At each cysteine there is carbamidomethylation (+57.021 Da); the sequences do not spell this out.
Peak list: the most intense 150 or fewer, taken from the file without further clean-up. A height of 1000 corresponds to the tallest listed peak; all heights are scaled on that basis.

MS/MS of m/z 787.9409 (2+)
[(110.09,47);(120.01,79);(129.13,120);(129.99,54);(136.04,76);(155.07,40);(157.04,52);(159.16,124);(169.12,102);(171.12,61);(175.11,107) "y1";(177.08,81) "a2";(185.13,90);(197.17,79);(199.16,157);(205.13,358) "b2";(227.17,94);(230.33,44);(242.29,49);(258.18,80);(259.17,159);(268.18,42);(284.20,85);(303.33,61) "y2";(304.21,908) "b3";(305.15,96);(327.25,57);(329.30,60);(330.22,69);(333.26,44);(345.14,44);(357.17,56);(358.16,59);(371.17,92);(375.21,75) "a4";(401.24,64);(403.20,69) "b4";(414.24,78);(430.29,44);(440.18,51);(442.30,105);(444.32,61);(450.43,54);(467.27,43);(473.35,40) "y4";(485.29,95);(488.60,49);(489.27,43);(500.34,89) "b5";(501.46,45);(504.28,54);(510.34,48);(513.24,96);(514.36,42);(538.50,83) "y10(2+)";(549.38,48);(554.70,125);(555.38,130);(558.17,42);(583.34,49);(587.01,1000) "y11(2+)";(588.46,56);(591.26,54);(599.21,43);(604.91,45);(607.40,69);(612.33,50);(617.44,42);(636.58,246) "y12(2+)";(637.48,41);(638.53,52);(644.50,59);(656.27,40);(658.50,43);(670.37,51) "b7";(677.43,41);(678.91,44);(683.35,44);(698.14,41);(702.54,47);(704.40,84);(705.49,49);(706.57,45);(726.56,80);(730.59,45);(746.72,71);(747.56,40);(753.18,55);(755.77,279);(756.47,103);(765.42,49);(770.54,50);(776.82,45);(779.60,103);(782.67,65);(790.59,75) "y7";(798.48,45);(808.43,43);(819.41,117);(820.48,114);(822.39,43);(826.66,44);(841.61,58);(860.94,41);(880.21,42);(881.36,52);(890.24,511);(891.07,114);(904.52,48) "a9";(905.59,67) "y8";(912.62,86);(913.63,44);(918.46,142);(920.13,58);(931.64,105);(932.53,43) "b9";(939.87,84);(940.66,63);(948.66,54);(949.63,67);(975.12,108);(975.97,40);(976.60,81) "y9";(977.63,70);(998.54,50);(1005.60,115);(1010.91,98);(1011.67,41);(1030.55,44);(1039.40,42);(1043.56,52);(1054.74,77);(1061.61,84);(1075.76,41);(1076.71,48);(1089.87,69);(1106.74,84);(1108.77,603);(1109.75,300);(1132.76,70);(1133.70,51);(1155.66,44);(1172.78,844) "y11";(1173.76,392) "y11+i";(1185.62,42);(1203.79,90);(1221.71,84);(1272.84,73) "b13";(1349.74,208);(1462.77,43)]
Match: GFVVPVADM[Oxidation]VAAVKR, probability 0.99
Modifications: oxidation on M9 | Theoretical neutral mass: 1573.8650 Da | Precursor error: +1.4 ppm | Share of listed intensity explained: 32% | Residues whose order the peaks leave open: G1-F2, V10-A11, A12-V13

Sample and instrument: In terms of species, the sample is from Toxoplasma gondii. The peptides come from proteins digested with trypsin. The instrument in this experiment was Orbitrap Eclipse. Expect fragment mass errors of up to 0.5 m/z.